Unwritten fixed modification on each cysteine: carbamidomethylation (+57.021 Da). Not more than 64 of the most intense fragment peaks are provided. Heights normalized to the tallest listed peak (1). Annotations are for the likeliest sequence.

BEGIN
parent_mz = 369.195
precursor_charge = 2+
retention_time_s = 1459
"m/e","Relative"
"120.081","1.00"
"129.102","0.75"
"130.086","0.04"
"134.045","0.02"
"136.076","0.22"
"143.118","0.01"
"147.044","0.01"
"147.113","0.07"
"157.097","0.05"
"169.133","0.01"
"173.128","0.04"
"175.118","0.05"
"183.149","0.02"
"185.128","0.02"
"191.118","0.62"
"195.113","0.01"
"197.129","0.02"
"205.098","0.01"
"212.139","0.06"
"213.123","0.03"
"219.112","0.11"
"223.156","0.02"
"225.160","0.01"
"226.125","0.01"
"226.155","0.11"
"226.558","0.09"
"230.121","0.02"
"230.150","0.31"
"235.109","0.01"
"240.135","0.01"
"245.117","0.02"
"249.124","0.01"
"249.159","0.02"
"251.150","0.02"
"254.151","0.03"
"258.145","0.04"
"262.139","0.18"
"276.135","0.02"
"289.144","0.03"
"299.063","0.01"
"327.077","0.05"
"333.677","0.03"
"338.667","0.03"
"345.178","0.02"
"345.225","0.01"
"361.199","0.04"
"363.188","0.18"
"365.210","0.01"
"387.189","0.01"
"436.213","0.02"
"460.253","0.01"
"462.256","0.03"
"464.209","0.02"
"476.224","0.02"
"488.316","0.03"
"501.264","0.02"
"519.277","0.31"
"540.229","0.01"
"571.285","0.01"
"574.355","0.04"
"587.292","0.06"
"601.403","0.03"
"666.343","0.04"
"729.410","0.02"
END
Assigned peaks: y1 134.045, y2 262.139, y3 363.188, y4 462.256, y5 519.277, y6 666.343, y6(2+) 333.677, b2 219.112, b3 276.135, y2-17 245.117, y3-18 345.178, y5-18 501.264, a2 191.118, int. GV-28 129.102, int. GV 157.097, int. FG 205.098, int. TK-18 212.139, int. TK 230.150, int. GVT-18 240.135, int. GVT 258.145, immonium F 120.081
Likeliest peptide: AFGVTKD (confidence 99%)
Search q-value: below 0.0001
Protein match: Acetyl-CoA acetyltransferase (Ferpe_0219, H9UA27)
Taxon: Fervidobacterium pennivorans
Observed mass: 736.375 Da
Termini: one end was not made by the enzyme

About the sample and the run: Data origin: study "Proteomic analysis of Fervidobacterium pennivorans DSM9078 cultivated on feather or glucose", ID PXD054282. Species of origin: Fervidobacterium pennivorans DSM 9078. The sample: strain: DSM 9078; genome: CP003260. The proteins underwent trypsin digestion. The spectra were recorded on Orbitrap Exploris 480.